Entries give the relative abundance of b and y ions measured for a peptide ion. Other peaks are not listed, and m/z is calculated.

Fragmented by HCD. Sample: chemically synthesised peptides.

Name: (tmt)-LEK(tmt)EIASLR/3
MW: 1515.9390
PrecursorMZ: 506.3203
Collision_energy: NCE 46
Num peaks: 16
175.119 999 y1
288.203 80 y2
343.254 200 b1
375.235 90 y3
415.281 180 b3^2+
446.272 150 y4
472.297 220 b2
479.802 839 b4^2+
523.332 70 y7^2+
536.344 290 b5^2+
559.356 260 y5
571.863 180 b6^2+
587.853 50 y8^2+
615.379 60 b7^2+
688.399 100 y6
958.597 60 b4

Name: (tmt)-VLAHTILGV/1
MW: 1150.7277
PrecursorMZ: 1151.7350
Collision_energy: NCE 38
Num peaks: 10
288.192 20 y3
329.239 609 b1
442.323 829 b2
513.360 999 b3
639.382 30 y6
650.419 519 b4
751.466 390 b5
864.550 120 b6
977.635 60 b7
1034.656 30 b8

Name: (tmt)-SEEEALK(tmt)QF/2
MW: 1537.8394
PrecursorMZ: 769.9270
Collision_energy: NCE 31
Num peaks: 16
294.145 20 y2
317.202 160 b1
446.245 250 b2
575.287 240 b3
623.358 989 b7^2+
651.403 320 y3
687.387 999 b8^2+
704.330 350 b4
764.487 180 y4
775.367 370 b5
835.524 240 y5
888.451 270 b6
964.567 150 y6
1093.609 150 y7
1222.652 100 y8
1245.709 20 b7

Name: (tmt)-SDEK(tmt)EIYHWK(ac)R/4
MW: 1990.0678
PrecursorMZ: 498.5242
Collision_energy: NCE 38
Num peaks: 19
175.119 130 y1
317.202 10 b1
334.685 210 y4^2+
345.224 140 y2
416.217 30 y5^2+
432.229 130 b2
459.768 330 b4^2+
472.759 10 y6^2+
487.598 10 b8^3+
524.290 999 b5^2+
531.304 539 y3
561.272 40 b3
580.832 410 b6^2+
606.326 10 b10^3+
662.363 240 b7^2+
668.363 240 y4
730.893 30 b8^2+
831.426 100 y5
944.510 10 y6

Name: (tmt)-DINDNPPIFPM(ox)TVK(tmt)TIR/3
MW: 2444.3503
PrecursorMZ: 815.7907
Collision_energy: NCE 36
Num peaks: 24
175.119 120 y1
288.203 20 y2
345.197 170 b1
389.251 20 y3
423.292 80 y5^2+
458.281 120 b2
473.816 20 y6^2+
572.324 110 b3
595.860 80 y8^2+
669.394 40 y9^2+
687.351 579 b4
746.509 20 y4
801.394 999 b5
822.989 80 y12^2+
845.577 20 y5
880.010 20 y13^2+
898.447 60 b6
946.625 40 y6
995.500 20 b7
1108.584 90 b8
1190.713 100 y8
1255.652 50 b9
1337.781 30 y9
1547.918 20 y11